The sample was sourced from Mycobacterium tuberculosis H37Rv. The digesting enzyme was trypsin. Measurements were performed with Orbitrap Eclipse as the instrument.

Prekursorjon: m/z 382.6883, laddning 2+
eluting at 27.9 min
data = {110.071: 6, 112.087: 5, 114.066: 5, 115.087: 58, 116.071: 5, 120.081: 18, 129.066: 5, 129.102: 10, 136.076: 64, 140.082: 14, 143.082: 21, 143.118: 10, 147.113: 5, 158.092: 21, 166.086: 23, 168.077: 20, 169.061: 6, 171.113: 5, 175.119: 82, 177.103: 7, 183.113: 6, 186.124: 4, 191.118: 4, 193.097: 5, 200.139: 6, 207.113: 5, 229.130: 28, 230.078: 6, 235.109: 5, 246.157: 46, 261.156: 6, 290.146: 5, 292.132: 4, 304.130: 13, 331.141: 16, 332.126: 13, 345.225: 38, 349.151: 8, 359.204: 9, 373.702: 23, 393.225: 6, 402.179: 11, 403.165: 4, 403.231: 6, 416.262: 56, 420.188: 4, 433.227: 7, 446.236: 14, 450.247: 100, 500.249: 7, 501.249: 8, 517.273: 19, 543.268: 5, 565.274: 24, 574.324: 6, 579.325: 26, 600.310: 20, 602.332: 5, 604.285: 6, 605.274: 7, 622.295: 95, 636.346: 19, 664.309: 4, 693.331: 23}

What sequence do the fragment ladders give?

Precursor neutral mass is 763.362 Da (m/z 382.6883, charge state 2+).

In the y series, reading runs from the C-terminus and begins at water plus a proton (19.018):
y1 175.119: +156.101 = R
y2 246.157: +71.038 = A
y3 393.225: +147.068 = F
y4 450.247: +57.022 = G
y5 565.274: +115.027 = D
y6 622.295: +57.021 = G
y7 693.331: +71.036 = A
MH+ - last y ion: 71.04 = A

Matched peptide: AAGDGFAR. Calculated mass: 763.361 Da.

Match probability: 99%
Fragment assignments:
* 175.119 = y1
* 246.157 = y2
* 393.225 = y3
* 450.247 = y4
* 565.274 = y5
* 622.295 = y6
* 693.331 = y7
* 143.082 = b2
* 158.092 = y1-NH3
* 229.130 = y2-NH3
* 604.285 = y6-H2O
* 605.274 = y6-NH3
* 115.087 = a2
* 129.066 = int AG
* 230.078 = int GDG
* 112.087 = R-NH3 immonium
* 120.081 = F immonium
Likely also present: QGYAVAR (2+), giving y3 345.225, b3 349.151, y4 416.262, b4 420.188, y5 579.325, y6 636.346